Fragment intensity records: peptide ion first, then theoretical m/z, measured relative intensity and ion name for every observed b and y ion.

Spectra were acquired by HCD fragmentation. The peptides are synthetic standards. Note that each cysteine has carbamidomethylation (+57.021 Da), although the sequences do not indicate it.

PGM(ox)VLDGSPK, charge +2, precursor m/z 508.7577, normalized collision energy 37
919.4553 (21)[y(9)]  862.4339 (5)[y(8)]  715.3985 (24)[y(7)]  686.3178 (4)[b(7)]  616.3301 (32)[y(6)]  514.2694 (4)[b(5)]  503.2460 (28)[y(5)]  401.1853 (19)[b(4)]  388.2191 (31)[y(4)]  331.1976 (11)[y(3)]
302.1169 (50)[b(3)]  244.1656 (100)[y(2)]  155.0815 (51)[b(2)]  147.1128 (24)[y(1)]

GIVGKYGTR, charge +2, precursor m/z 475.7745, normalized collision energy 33
780.4363 (57)[y(7)]  681.3679 (100)[y(6)]  624.3464 (15)[y(5)]  618.3610 (1)[b(6)]  496.2514 (51)[y(4)]  447.2638 (3)[y(8)²⁺]  390.7218 (43)[y(7)²⁺]  341.1876 (19)[y(6)²⁺]  333.1881 (13)[y(3)]  327.2027 (2)[b(4)]
312.6768 (7)[y(5)²⁺]  276.1666 (1)[y(2)]  270.1812 (4)[b(3)]  175.1190 (12)[y(1)]  171.1128 (29)[b(2)]

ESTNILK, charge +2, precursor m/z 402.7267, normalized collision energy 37
588.3715 (12)[y(5)]  487.3239 (20)[y(4)]  373.2809 (15)[y(3)]  260.1969 (70)[y(2)]  147.1128 (100)[y(1)]

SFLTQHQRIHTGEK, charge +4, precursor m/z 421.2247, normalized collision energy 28
1105.5861 (1)[y(9)]  968.5272 (1)[y(8)]  724.3918 (5)[y(12)²⁺]  684.3675 (2)[y(6)]  667.8499 (51)[y(11)²⁺]  617.3260 (25)[y(10)²⁺]  577.2980 (1)[b(5)]  571.2834 (3)[y(5)]  553.2967 (43)[y(9)²⁺]  532.2864 (15)[y(13)³⁺]
484.7672 (12)[y(8)²⁺]  483.2637 (100)[y(12)³⁺]  449.2395 (4)[b(4)]  445.5690 (39)[y(11)³⁺]  434.2245 (7)[y(4)]  411.8864 (2)[y(10)³⁺]  369.2002 (2)[y(9)³⁺]  348.1918 (1)[b(3)]  333.1768 (4)[y(3)]  286.1454 (1)[y(5)²⁺]
235.1077 (16)[b(2)]  217.6159 (1)[y(4)²⁺]  147.1128 (11)[y(1)]

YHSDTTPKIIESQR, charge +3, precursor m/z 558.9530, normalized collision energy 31
1071.6157 (1)[y(9)]  970.5680 (21)[y(8)]  930.4316 (4)[b(8)]  873.5153 (9)[y(7)]  802.3366 (1)[b(7)]  756.3943 (11)[y(13)²⁺]  745.4203 (51)[y(6)]  705.2839 (17)[b(6)]  687.8648 (100)[y(12)²⁺]  644.3488 (6)[y(11)²⁺]
632.3362 (76)[y(5)]  604.2361 (3)[b(5)]  586.8353 (15)[y(10)²⁺]  536.3115 (4)[y(9)²⁺]  522.2615 (7)[b(9)²⁺]  519.2521 (36)[y(4)]  503.1885 (7)[b(4)]  485.7876 (38)[y(8)²⁺]  465.7194 (1)[b(8)²⁺]  437.2613 (3)[y(7)²⁺]
390.2096 (18)[y(3)]  388.1616 (6)[b(3)]  316.6718 (1)[y(5)²⁺]  303.1775 (2)[y(2)]  301.1295 (72)[b(2)]  175.1190 (6)[y(1)]

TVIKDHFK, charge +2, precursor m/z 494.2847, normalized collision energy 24
841.4567 (21)[b(7)]  787.4461 (100)[y(6)]  694.3882 (15)[b(6)]  674.3621 (35)[y(5)]  557.3293 (22)[b(5)]  546.2671 (13)[y(4)]  443.7609 (10)[y(7)²⁺]  431.2401 (26)[y(3)]  394.2267 (52)[y(6)²⁺]  314.2074 (3)[b(3)]
294.1812 (17)[y(2)]  201.1234 (53)[b(2)]  147.1128 (19)[y(1)]

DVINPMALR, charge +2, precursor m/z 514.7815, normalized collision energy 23
814.4604 (49)[y(7)]  701.3763 (83)[y(6)]  587.3334 (100)[y(5)]  490.2806 (2)[y(4)]  457.2680 (1)[y(8)²⁺]  442.2296 (16)[b(4)]  407.7338 (29)[y(7)²⁺]  359.2401 (2)[y(3)]  351.1918 (7)[y(6)²⁺]  328.1867 (24)[b(3)]
294.1703 (11)[y(5)²⁺]  288.2030 (2)[y(2)]  215.1026 (48)[b(2)]  175.1190 (4)[y(1)]

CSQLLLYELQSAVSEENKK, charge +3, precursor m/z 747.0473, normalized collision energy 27
1361.6907 (9)[y(12)]  1232.6481 (14)[y(11)]  1120.5707 (8)[b(9)]  1119.5641 (16)[y(10)]  996.5360 (75)[y(17)²⁺]  991.5055 (30)[y(9)]  932.5068 (65)[y(16)²⁺]  904.4734 (21)[y(8)]  878.4440 (18)[b(7)]  875.9647 (100)[y(15)²⁺]
833.4363 (16)[y(7)]  819.4227 (98)[y(14)²⁺]  762.8807 (62)[y(13)²⁺]  734.3679 (31)[y(6)]  715.3807 (30)[b(6)]  681.3490 (16)[y(12)²⁺]  616.8277 (18)[y(11)²⁺]  602.2966 (17)[b(5)]  489.2126 (27)[b(4)]  376.1285 (51)[b(3)]
248.0699 (59)[b(2)]  147.1128 (24)[y(1)]

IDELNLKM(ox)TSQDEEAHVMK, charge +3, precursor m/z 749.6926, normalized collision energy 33
1086.4884 (13)[y(9)]  1067.4932 (34)[y(18)²⁺]  1009.9797 (12)[y(17)²⁺]  958.4299 (15)[y(8)]  945.4584 (38)[y(16)²⁺]  888.9164 (14)[y(15)²⁺]  843.4029 (10)[y(7)]  831.8949 (15)[y(14)²⁺]  831.8800 (15)[b(14)²⁺]  775.3529 (33)[y(13)²⁺]
585.2878 (17)[b(5)]  358.1609 (95)[b(3)]  278.1533 (12)[y(2)]  229.1183 (100)[b(2)]  147.1128 (41)[y(1)]

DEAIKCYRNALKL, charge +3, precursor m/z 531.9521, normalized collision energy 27
739.9110 (3)[y(12)²⁺]  731.8772 (67)[b(12)²⁺]  675.3897 (47)[y(11)²⁺]  667.8297 (49)[b(11)²⁺]  639.8712 (24)[y(10)²⁺]  611.2877 (12)[b(10)²⁺]  583.3292 (29)[y(9)²⁺]  519.2817 (8)[y(8)²⁺]  429.1980 (3)[b(4)]  316.1139 (35)[b(3)]
260.1969 (12)[y(2)]  245.0768 (39)[b(2)]  132.1019 (100)[y(1)]